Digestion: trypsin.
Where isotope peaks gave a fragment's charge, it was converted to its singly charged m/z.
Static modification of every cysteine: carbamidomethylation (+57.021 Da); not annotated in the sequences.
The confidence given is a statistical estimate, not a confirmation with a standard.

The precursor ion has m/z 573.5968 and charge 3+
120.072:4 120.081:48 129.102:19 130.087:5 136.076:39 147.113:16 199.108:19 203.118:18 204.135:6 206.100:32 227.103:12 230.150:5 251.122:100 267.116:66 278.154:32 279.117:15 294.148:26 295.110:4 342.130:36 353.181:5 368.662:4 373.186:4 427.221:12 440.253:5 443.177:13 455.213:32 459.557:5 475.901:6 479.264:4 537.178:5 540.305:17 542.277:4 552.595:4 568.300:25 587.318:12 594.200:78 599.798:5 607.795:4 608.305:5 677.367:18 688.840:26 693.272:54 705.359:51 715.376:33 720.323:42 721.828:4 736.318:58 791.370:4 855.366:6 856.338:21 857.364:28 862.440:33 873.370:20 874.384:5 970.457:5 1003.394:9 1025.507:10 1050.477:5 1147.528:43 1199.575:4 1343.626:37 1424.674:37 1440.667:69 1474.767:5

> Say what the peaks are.
imm F	120.081
y1-H2O	129.102
y1-NH3	130.087
y1	147.113
y2-CH4SO	230.150
a2	251.122
b2	279.117
y2	294.148
internal PED	342.130
y6^2	368.662
internal PTED	443.177
internal PEDL	455.213
internal DLLH	479.264
internal PEDLL	568.300
y10^2	607.795
internal PEDLLH	705.359
y6	736.318
y7-H2O	855.366
y7	873.370
y11	1343.626
y12	1440.667

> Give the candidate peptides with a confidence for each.
MFPEDLLHPTEDM[+15.9949]K (high)